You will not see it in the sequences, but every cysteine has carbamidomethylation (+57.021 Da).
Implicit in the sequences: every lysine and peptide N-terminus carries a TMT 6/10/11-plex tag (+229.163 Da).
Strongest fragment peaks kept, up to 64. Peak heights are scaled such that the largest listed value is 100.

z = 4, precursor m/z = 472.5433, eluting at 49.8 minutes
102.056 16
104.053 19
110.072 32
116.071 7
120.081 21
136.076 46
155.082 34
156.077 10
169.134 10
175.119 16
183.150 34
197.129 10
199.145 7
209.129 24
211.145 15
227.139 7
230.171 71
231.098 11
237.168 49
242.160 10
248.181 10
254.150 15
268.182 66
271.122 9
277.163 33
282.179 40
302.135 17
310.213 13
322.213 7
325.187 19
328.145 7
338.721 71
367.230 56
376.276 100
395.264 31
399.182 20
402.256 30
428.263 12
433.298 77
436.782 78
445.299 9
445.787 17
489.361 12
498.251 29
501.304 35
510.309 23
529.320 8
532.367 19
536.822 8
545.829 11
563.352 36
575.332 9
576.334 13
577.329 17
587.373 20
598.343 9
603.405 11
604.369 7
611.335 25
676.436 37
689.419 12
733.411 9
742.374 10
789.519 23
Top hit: HPVLLTEAPLNPK
Confidence: very strong, 99%
Molecular formula: C82[13C]8H149N19[15N]2O22
Calculated monoisotopic mass: 1886.1395 Da
Matched intensity: 56%
Bond coverage: 10 of 12
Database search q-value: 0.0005
Neutral mass: 1886.144 Da
Order taken from the database: P2-V3, P9-L10
Assignments: immonium E (102.056); immonium H (110.072); internal-PV-CO (169.134); internal-PL-CO (183.150); internal-PV (197.129); internal-PL (211.145); whole tag (230.171); internal-TE (231.098); y2++ (237.168); b3++ (282.179); internal-TEA (302.135); internal-PVL (310.213); internal-PLN (325.187); b4++ (338.721); b1+ (367.230); y1+ (376.276); b5++ (395.264); b6-H2O++ (436.782); b6++ (445.787); b7-H2O++ (501.304); b7++ (510.309); b8-H2O++ (536.822); b8++ (545.829); b3+ (563.352); y3+ (587.373); b4+ (676.436); b5+ (789.519)

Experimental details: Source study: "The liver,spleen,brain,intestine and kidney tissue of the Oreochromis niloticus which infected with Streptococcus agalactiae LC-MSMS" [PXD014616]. Organism(s): Oreochromis niloticus niloticus. Conditions of this sample: fraction: 5. The proteins underwent trypsin digestion. Fragmentation: HCD; instrument: Q Exactive.